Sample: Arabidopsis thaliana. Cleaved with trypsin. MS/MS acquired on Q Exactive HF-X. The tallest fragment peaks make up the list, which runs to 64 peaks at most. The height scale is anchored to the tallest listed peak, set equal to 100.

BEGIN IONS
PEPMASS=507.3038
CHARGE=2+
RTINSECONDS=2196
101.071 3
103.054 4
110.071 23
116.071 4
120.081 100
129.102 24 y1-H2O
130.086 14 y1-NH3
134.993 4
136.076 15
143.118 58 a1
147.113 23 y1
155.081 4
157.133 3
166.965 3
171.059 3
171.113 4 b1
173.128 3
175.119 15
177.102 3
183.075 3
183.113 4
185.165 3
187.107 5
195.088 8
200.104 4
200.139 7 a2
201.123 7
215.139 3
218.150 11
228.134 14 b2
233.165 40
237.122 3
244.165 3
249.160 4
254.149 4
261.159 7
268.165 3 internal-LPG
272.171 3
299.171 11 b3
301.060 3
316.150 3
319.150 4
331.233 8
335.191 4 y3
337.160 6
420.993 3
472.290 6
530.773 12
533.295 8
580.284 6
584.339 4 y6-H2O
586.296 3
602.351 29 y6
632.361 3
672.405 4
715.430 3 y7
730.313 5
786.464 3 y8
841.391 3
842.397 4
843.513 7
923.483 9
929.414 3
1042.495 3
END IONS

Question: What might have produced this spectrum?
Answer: [Carbamidomethyl]-LGALPGLTSK
Estimated confidence: 0.90

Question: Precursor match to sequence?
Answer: The calculated m/z is 507.3031, so the error is +1.3 ppm.

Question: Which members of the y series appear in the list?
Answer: y1, y3, y6, y7 and y8.

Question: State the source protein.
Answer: Small ribosomal subunit protein uS4c (rps4, P56799), residues 15 to 24.